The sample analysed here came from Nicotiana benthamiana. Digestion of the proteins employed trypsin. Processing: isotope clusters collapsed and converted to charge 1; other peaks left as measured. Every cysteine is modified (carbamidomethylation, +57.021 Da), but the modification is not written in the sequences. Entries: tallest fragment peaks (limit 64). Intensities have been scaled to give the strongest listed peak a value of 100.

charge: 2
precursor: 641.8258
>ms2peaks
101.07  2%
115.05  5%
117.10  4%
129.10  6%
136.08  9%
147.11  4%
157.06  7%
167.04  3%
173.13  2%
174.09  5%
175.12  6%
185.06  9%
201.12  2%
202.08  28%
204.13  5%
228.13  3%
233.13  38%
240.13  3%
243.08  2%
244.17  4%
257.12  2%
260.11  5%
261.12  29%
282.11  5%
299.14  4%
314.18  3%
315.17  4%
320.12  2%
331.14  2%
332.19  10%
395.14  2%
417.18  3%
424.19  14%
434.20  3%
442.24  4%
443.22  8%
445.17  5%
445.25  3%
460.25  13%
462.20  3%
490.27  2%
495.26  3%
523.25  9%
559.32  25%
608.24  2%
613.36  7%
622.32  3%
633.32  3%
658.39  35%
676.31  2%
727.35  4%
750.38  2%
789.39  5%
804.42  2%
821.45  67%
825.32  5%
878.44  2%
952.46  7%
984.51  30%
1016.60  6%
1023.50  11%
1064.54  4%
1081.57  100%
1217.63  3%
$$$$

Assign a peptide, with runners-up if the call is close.
SNPYYVVQQGK (confident)

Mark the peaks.
101.07 → Q immonium
129.10 → y(1)-H2O
136.08 → Y immonium
147.11 → y(1)
174.09 → a(2)
185.06 → b(2)-NH3
202.08 → b(2)
204.13 → y(2)
228.13 → int. VQ
233.13 → int. PY-CO
257.12 → int. QQ
261.12 → int. PY
282.11 → b(3)-NH3
299.14 → b(3)
314.18 → y(3)-H2O
315.17 → y(3)-NH3
332.19 → y(3)
424.19 → int. PYY
434.20 → a(4)
442.24 → y(4)-H2O
443.22 → y(4)-NH3
445.17 → b(4)-NH3
460.25 → y(4)
462.20 → b(4)
490.27 → int. YVVQ
523.25 → int. PYYV
559.32 → y(5)
608.24 → b(5)-NH3
622.32 → int. PYYVV
633.32 → prec-NH3²⁺
658.39 → y(6)
750.38 → int. PYYVVQ
804.42 → y(7)-NH3
821.45 → y(7)
984.51 → y(8)
1064.54 → y(9)-NH3
1081.57 → y(9)